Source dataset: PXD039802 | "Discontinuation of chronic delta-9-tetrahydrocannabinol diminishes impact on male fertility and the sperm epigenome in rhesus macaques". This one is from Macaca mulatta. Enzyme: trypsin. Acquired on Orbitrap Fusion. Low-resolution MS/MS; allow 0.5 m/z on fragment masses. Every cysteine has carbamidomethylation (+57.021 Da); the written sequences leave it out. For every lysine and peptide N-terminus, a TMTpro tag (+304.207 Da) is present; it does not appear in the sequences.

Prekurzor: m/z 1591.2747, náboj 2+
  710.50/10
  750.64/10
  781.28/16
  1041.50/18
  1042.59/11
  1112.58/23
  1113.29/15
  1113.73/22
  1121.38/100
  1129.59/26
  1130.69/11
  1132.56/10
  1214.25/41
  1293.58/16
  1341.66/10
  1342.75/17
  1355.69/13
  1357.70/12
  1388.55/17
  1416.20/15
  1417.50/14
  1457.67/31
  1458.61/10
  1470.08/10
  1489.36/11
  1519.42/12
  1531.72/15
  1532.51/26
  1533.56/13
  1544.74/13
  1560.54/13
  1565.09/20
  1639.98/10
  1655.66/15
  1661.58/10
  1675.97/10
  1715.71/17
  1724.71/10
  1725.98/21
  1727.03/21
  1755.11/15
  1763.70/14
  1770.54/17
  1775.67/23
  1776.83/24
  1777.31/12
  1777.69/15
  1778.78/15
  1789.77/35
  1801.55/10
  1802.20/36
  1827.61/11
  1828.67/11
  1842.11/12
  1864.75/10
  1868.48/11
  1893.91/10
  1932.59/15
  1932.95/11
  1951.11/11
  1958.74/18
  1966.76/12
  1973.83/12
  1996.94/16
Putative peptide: EEFASTCPDDEEIELAYEQVAK
How sure: fairly confident
Modified residues: only the fixed ones
Chemical formula: C126[13C]14H215N27[15N]4O50S
Bond coverage: 8 of 21
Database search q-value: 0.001
Residues whose order the peaks leave open: E1-F3, S5-C7, P8-D9, E11-I13, E14-L15, Y17-K22
Peak labels:
1041.50: y(6)
1112.58: y(7) +A
1725.98: y(12)
710.50: b(3) +EEF
781.28: b(4) +A
1129.59: b(7) +STC
1341.66: b(9) +PD
1827.61: b(13)
1042.59: y(6) isotope
1130.69: b(7) isotope
1727.03: y(12) isotope
1828.67: b(13) isotope